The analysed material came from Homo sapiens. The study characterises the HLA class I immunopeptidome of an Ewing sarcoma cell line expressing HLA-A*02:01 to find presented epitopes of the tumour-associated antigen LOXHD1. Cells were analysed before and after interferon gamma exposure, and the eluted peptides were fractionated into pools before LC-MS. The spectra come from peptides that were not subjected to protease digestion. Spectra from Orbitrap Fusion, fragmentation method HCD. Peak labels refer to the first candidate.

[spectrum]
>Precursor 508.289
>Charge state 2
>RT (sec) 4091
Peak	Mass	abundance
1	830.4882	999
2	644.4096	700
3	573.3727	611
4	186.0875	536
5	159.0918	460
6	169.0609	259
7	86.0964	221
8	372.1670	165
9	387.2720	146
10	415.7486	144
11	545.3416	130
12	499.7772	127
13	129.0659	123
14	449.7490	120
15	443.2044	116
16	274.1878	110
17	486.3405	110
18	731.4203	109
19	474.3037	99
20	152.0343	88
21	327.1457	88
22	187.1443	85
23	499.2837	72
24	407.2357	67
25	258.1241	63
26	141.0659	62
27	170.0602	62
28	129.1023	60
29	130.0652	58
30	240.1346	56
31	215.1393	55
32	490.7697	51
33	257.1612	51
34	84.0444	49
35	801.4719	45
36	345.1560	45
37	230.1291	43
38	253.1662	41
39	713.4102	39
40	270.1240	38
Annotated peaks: [(274.19, "y2"), (387.27, "y3"), (486.34, "y4"), (573.37, "y5"), (644.41, "y6"), (830.49, "y7"), (415.75, "y7^2"), (186.09, "b2"), (372.17, "b3"), (443.20, "b4"), (449.75, "b8^2"), (257.16, "y2-NH3"), (407.24, "y7-NH3^2"), (169.06, "b2-NH3"), (499.28, "prec-H2O^2"), (499.78, "prec-NH3^2"), (230.13, "internal WA-CO"), (258.12, "internal WA"), (327.15, "internal WAS-H2O"), (345.16, "internal WAS"), (84.04, "immonium Q-NH3"), (86.10, "immonium L/I"), (159.09, "immonium W")]
Proposed sequence: GQWASVIRV
Assignment confidence: confident
Formula: C46H74N14O12
Intensity explained: 82%
Backbone bonds with an ion: 7 of 8
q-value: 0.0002
Protein: Splicing factor 3B subunit 3 (SF3B3, Q15393)
Position in protein: 860-868
Species: Homo sapiens
Neutral mass: 1014.563 Da